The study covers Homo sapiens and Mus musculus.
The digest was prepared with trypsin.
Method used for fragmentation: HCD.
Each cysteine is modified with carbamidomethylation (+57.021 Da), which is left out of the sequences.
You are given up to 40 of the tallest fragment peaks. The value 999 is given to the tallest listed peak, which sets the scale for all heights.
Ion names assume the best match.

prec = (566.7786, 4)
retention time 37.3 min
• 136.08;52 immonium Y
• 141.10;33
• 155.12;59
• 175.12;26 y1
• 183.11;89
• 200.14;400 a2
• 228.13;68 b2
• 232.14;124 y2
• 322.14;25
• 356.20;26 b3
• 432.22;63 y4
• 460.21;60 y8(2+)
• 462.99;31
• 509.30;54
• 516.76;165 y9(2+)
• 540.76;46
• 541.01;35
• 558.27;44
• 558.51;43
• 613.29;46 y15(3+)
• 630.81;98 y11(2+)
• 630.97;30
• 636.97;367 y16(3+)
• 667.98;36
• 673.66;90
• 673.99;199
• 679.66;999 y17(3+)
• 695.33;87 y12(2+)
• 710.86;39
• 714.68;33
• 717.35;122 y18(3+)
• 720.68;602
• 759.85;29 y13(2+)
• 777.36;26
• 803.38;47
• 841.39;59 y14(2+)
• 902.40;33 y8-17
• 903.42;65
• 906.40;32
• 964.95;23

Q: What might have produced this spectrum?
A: NLQARYEEEVLSREDAEGR (prob. 99%)

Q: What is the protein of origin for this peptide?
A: Neurofilament light polypeptide (NEFL, P07196, Homo sapiens), residues 173 to 191; it is shared, with other genes numbering 1.

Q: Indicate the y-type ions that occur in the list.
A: y1, y2, y4, y8, y9, y11, y12, y13, y14, y15, y16, y17 and y18.

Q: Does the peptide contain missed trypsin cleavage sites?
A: 2, C-terminal to R5 and R13.

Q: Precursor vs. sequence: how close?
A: The error is +1.1 ppm, given a calculated m/z of 566.7780.